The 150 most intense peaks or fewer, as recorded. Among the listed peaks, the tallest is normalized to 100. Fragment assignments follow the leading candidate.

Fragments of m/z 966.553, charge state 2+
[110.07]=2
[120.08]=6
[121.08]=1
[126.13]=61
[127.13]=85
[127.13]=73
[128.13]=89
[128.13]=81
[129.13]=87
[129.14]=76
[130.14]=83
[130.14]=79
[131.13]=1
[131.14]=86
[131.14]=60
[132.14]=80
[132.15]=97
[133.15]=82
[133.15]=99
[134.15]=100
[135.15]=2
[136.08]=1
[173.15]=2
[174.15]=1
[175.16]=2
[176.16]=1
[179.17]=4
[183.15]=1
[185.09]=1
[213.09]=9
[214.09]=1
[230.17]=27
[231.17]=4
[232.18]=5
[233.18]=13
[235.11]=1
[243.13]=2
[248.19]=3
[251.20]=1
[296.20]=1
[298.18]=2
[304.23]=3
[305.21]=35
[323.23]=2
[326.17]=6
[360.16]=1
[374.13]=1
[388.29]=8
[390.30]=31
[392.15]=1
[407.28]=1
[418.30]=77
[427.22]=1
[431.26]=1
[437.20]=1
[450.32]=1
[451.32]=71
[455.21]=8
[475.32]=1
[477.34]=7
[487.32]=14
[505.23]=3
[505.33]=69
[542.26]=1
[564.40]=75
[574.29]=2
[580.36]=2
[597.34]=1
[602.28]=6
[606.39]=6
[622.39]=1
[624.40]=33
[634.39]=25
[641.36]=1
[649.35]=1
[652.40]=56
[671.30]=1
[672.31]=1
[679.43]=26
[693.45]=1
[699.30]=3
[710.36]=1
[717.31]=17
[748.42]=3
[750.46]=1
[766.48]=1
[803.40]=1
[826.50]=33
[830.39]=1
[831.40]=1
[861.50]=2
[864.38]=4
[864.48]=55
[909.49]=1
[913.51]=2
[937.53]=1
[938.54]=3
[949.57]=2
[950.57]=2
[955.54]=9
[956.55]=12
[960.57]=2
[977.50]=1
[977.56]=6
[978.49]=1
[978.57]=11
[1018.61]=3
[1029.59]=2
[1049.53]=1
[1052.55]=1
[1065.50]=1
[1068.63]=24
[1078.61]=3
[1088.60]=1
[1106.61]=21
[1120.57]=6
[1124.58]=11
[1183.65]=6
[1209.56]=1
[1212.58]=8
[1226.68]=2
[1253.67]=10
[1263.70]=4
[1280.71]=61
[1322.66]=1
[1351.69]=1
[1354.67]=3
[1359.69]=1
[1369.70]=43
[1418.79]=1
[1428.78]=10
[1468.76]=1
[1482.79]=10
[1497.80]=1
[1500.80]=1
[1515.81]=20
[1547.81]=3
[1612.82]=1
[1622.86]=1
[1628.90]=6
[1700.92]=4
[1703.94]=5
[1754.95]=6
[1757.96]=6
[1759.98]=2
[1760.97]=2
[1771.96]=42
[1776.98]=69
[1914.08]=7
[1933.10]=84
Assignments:
- y_1 +K[TMTpro], 451.32
- y_2 +I, 564.40
- y_3 +D, 679.43
- y_4 +F, 826.50
- y_5 +E, 955.54
- y_6 +I, 1068.63
- y_7 +D, 1183.65
- y_8 +P, 1280.71
- b_1 +[TMTpro]-L, 418.30
- b_2 +S, 505.33
- b_3 +F, 652.40
- b_5 +PD, 864.48
- b_6 +I, 977.56
- b_7 +E, 1106.61
- b_8 +F, 1253.67
- y_5-H2O, 937.53
- b_2-H2O, 487.32
- b_3-H2O, 634.39
- b_7-H2O, 1088.60
- a_1, 390.30
- a_2, 477.34
- a_3, 624.40
- a_6, 949.57
- a_7, 1078.61
- internal PD-CO, 185.09
- internal PD, 213.09
- internal SF, 235.11
- internal IE, 243.13
- internal PDI, 326.17
- internal FPD, 360.16
- internal EFD-H2O, 374.13
- internal EFD, 392.15
- internal PDIE, 455.21
- internal DIEF, 505.23
- internal PDIEF, 602.28
- internal PDIEFD, 717.31
- imm F, 120.08
- cleaved tag, 305.21
- tag reporter, 126.13
- tag reporter, 127.13
- tag reporter, 127.13
- tag reporter, 128.13
- tag reporter, 128.13
- tag reporter, 129.13
- tag reporter, 129.14
- tag reporter, 130.14
- tag reporter, 130.14
- tag reporter, 131.13
- tag reporter, 131.14
- tag reporter, 131.14
- tag reporter, 132.14
- tag reporter, 132.15
- tag reporter, 133.15
- tag reporter, 133.15
- tag reporter, 134.15
- tag reporter, 135.15
- imm F M+1, 121.08
- internal PD M+1, 214.09
- a_6 M+1, 950.57
Proposed peptide: [TMTpro]-LSFPDIEFDIK[TMTpro] (confidence 0.99)
PTMs: a TMTpro tag on the N-terminus and a TMTpro tag on K11; Calculated monoisotopic mass: 1931.0901 Da; Backbone bonds with an ion: 10 of 10; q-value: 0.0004; Measured neutral mass: 1931.091 Da; Residues whose order the peaks leave open: none

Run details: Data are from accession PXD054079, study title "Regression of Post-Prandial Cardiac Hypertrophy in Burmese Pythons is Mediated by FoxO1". Sample species: Python bivittatus. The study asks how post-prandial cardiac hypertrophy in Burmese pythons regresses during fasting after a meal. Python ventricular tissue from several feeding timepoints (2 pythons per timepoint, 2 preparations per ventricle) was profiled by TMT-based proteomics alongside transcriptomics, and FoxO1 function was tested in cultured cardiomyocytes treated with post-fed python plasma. Sample conditions: material: heart ventricle tissue; mixed: pooled feeding timepoints (TMT multiplex). The sample was digested using trypsin. Acquisition instrument: Q Exactive HF-X. Fragment m/z values are singly charged equivalents where a charge could be assigned, and as recorded otherwise.